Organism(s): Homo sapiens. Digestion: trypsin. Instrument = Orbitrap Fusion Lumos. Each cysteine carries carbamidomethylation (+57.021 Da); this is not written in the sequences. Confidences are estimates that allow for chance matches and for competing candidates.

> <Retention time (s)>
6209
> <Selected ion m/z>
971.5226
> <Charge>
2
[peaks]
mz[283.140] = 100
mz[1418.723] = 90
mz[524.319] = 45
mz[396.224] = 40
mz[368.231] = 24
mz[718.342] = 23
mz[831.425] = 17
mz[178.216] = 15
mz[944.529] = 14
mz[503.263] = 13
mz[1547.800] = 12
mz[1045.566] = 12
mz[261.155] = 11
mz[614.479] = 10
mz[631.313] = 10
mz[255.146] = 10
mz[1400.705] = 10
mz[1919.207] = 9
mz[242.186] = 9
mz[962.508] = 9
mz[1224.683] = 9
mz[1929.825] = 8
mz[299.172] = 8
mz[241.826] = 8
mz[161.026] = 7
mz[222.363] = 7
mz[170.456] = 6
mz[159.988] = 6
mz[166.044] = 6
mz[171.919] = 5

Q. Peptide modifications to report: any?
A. None.

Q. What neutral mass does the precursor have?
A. The neutral mass is 1941.031 Da, from (m/z − 1.00728) × 2.

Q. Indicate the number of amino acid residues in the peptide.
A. The peptide is 18 residues long.

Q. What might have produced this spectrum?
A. PGQLKPFETLLSQNQGGK
Probability: 0.99
Next best: n/a

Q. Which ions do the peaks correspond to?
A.
mz,ion
261.155,y3
503.263,y5
631.313,y6
718.342,y7
831.425,y8
944.529,y9
1045.566,y10
1418.723,y13
283.140,b3
396.224,b4
524.319,b5
1224.683,b11
1400.705,y13-H2O
255.146,a3
368.231,a4
962.508,p-H2O(2+)
242.186,internal LK
299.172,internal GQL

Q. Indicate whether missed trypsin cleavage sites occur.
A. Missed sites: 0.

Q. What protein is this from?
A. Glutathione S-transferase P (GSTP1, P09211), residues 124 to 141.